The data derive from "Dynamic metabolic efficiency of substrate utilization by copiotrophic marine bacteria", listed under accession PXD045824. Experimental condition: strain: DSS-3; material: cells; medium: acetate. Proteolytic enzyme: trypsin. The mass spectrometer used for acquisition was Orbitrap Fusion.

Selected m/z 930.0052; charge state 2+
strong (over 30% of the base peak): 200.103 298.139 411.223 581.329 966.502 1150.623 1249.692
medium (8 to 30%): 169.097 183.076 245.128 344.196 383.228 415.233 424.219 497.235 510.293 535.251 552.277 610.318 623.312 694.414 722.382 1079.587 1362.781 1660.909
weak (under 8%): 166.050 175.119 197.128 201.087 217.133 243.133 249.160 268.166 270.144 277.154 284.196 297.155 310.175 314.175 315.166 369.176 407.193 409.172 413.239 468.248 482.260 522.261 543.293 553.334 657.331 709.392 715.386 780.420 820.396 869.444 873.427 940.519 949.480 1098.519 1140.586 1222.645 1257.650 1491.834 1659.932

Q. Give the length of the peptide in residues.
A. Length: 17 residues.

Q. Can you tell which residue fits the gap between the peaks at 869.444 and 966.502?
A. The step is 97.058; proline (P) has residue mass 97.053 and matches it.

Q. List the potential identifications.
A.
  AQPAEIVALPFVAQNYK [99%]

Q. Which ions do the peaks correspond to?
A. {"966.502": "y8", "298.139": "internal PAE", "411.223": "internal PAEI", "1150.623": "y10", "581.329": "internal PAEIVA", "1249.692": "y11", "200.103": "b2", "169.097": "internal PA", "1079.587": "y9", "623.312": "y5", "510.293": "internal PAEIV", "183.076": "b2-NH3", "552.277": "y4", "424.219": "y3", "1362.781": "y12", "245.128": "internal PF", "497.235": "b5", "344.196": "internal PFV", "722.382": "y6", "610.318": "b6", "415.233": "internal PFVA", "535.251": "y4-NH3", "201.087": "internal AE", "543.293": "internal PFVAQ", "949.480": "y8-NH3", "243.133": "internal EI", "284.196": "internal IVA", "780.420": "b8", "413.239": "internal AEIV", "217.133": "internal PF-CO", "657.331": "internal PFVAQN", "297.155": "b3", "869.444": "y7", "407.193": "y3-NH3", "310.175": "y2", "709.392": "b7"}

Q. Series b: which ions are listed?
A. b2, b3, b5, b6, b7 and b8.

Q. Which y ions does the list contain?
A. y2, y3, y4, y5, y6, y7, y8, y9, y10, y11 and y12.